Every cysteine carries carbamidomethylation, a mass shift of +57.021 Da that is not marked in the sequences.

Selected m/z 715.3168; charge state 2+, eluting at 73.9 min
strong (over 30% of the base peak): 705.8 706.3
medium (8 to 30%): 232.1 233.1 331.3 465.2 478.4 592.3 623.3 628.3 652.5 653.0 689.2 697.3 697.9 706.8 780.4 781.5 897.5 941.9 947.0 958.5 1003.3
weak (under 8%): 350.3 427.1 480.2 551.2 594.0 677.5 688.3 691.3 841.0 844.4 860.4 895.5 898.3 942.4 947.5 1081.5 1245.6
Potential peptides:
#1 ALLEDEMYCASK	very likely, 90%
Modified residues: only the fixed ones | Chemical formula: C60H96N14O22S2 | Calculated monoisotopic mass: 1428.6265 Da | Precursor error: -5.2 ppm | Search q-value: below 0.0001 | Protein match: Uncharacterized protein (AB1Y20_014545, A0AB34ICB4) | Residues: 50-61 | Species: Prymnesium parvum | Stretches of unproven order: A1-L2, L3-E4, D5-M7, C9-K12
Ions assigned:
  705.8 prec-H2O^2+
  628.3 y5
  623.3 y10^2+
  1003.3 y8
  465.2 y4
  947.5 b8-H2O
  1245.6 y10
  427.1 b4

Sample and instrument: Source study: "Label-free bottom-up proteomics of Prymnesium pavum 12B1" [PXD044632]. Source organism: Prymnesium parvum. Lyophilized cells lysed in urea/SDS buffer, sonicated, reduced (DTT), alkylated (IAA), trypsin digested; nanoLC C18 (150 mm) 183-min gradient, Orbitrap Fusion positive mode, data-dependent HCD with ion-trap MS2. The sample: strain: 12B1; material: lyophilized cell pellet; extract: tryptic peptides (urea/SDS lysate). Proteins were subjected to digestion with trypsin. MS2 spectra: CID, acquired on Orbitrap Fusion. Fragment masses are of low resolution, good to about 0.5 m/z.